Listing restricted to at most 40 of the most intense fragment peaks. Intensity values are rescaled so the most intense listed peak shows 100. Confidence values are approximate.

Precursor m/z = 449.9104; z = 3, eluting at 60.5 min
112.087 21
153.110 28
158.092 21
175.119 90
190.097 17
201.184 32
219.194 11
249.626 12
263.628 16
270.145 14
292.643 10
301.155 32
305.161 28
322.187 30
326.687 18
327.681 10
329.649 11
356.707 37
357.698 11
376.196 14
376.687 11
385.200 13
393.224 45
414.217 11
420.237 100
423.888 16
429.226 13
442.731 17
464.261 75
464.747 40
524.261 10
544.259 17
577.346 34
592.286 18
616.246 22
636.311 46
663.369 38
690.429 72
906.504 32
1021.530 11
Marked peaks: y1+ +R (175.119) | y2+ +F (322.187) | y3+ +A (393.224) | y4+ +A (464.261) | y5+ +L (577.346) | y6+ +I (690.429) | y8++ +TD[Cation:Na] (464.747) | b1+ +[iTRAQ8plex]-D (420.237) | y1-NH3+ (158.092) | y2-NH3+ (305.161) | y3-NH3+ (376.196) | imm(R-NH3) (112.087)
Match: [iTRAQ8plex]-DTDILAAFR plus a sodium ion in place of a proton (+21.982 Da), site not determined - 0.90

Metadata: Origin (species): Triticum aestivum. The peptides come from proteins digested with trypsin. Instrument: Q Exactive HF.